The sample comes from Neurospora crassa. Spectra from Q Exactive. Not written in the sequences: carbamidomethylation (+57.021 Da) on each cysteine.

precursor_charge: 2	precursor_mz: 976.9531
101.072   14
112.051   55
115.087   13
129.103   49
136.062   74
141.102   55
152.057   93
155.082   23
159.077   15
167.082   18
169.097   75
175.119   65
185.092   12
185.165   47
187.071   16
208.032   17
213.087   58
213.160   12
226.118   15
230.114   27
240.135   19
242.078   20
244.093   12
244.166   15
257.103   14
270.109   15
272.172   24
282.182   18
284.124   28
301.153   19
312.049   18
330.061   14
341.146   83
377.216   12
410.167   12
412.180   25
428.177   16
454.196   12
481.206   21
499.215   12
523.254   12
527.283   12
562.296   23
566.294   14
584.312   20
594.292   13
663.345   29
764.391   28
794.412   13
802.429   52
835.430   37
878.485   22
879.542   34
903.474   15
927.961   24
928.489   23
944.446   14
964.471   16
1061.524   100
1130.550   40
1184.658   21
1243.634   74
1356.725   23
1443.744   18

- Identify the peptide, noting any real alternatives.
  APDQSLLS[+79.9663]PEATTGGATTR (0.99)

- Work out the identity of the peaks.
  175.119 y(1), 377.216 y(3), 562.296 y(6), 663.345 y(7), 764.391 y(8), 835.430 y(9), 964.471 y(10), 1061.524 y(11), 169.097 b(2), 284.124 b(3), 412.180 b(4), 499.215 b(5), 1130.550 y(12)-H3PO4, 1243.634 y(13)-H3PO4, 1356.725 y(14)-H3PO4, 1443.744 y(15)-H3PO4, 481.206 b(5)-H2O, 594.292 b(6)-H2O, 794.412 b(8)-H3PO4, 141.102 a(2), 927.961 precursor-H3PO4^2, 230.114 internal GAT, 341.146 internal PDQ, 428.177 internal PDQS, 101.072 imm(Q)

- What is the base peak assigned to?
  The peak at m/z 1061.524 comes from y(11), that is, the last 11 residues (PEATTGGATTR), charge 1+.

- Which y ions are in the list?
  y1, y3, y6, y7, y8, y9, y10 and y11.

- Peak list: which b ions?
  b2, b3, b4 and b5.

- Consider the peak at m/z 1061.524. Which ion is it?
  Ion y(11) is the peak at m/z 1061.524: the last 11 residues (PEATTGGATTR), charge 1+.